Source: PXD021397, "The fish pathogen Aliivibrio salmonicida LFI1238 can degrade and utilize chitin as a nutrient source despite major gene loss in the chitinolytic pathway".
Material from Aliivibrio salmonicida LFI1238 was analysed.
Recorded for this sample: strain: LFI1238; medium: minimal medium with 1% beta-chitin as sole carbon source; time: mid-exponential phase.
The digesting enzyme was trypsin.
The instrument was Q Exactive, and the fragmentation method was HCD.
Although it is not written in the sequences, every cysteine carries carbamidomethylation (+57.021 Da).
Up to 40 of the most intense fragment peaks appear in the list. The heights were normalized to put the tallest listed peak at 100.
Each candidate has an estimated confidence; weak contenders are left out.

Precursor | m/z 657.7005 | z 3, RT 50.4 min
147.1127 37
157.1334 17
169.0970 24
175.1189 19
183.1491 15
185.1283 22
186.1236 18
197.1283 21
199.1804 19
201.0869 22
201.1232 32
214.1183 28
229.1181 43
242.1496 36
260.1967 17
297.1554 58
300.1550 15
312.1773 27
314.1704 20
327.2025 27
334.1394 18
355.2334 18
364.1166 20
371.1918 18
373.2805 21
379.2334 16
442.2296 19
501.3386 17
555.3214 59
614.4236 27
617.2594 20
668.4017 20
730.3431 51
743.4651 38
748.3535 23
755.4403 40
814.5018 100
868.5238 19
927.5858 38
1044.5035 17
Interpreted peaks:
| m/z | ion |
|---|---|
| 147.1127 | y1 +K |
| 260.1967 | y2 +I |
| 373.2805 | y3 +L |
| 501.3386 | y4 +Q |
| 614.4236 | y5 +I |
| 743.4651 | y6 +E |
| 814.5018 | y7 +A |
| 927.5858 | y8 +I |
| 185.1283 | b2 +LA |
| 748.3535 | b7 |
| 1044.5035 | b10 +PAQ |
| 730.3431 | b7-18 |
| 157.1334 | a2 |
| 169.0970 | int. PA |
| 201.0869 | int. AE |
| 201.1232 | int. LS |
| 229.1181 | int. DL |
| 242.1496 | int. QI |
| 297.1554 | int. PAQ |
| 314.1704 | int. IAE |
| 355.2334 | int. IQL |
| 364.1166 | int. TM[+15.9949]D |
| 371.1918 | int. EIQ |
| 442.2296 | int. QIAE |
Suggested sequence: LATM[+15.9949]DLSPAQIAEIQLIK [0.99]
Matched intensity: 66%
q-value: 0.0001
Protein match: Penicillin-binding protein activator LpoA (lpoA, B6ELI5)
Location: 89-106
Order not fixed by the main ion series: L1-A2, T3-S7, P8-Q10